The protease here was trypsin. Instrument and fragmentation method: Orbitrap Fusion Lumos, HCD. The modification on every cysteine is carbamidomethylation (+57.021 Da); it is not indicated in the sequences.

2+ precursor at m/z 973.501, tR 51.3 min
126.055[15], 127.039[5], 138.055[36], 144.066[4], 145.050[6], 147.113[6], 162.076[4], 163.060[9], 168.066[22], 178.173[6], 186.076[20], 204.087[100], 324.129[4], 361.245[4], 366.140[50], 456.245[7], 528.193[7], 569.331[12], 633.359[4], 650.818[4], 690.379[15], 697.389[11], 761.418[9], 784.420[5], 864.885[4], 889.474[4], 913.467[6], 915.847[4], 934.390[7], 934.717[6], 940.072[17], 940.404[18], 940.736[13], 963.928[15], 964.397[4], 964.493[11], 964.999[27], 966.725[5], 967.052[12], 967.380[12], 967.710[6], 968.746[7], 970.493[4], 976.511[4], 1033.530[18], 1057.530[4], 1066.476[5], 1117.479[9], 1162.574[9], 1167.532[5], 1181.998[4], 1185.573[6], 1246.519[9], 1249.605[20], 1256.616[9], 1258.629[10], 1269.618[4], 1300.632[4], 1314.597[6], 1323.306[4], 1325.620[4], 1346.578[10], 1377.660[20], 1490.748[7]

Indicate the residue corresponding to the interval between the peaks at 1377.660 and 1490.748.
Between the peaks lies a gap of 113.088, matching leucine or isoleucine (L/I), for which the residue mass is 113.084.

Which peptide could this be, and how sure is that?
  AAAELLQSQ(deam)GSQAGGSQTLK (confidence 99%)

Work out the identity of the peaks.
mz,ion
147.113,y1+ +K
361.245,y3+ +TL
633.359,y6+ +GSQ
690.379,y7+ +G
761.418,y8+ +A
889.474,y9+ +Q
976.511,y10+ +S
1033.530,y11+ +G
1162.574,y12+ +Q(deam)
1249.605,y13+ +S
1377.660,y14+ +Q
1490.748,y15+ +L
456.245,b5+
569.331,b6+ +L
697.389,b7+ +Q
784.420,b8+ +S
913.467,b9+ +Q(deam)
970.493,b10+ +G
1185.573,b12+ +SQ
1256.616,b13+ +A
964.493,parent-H2O++

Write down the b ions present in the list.
b5, b6, b7, b8, b9, b10, b12 and b13.

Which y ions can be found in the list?
y1, y3, y6, y7, y8, y9, y10, y11, y12, y13, y14 and y15.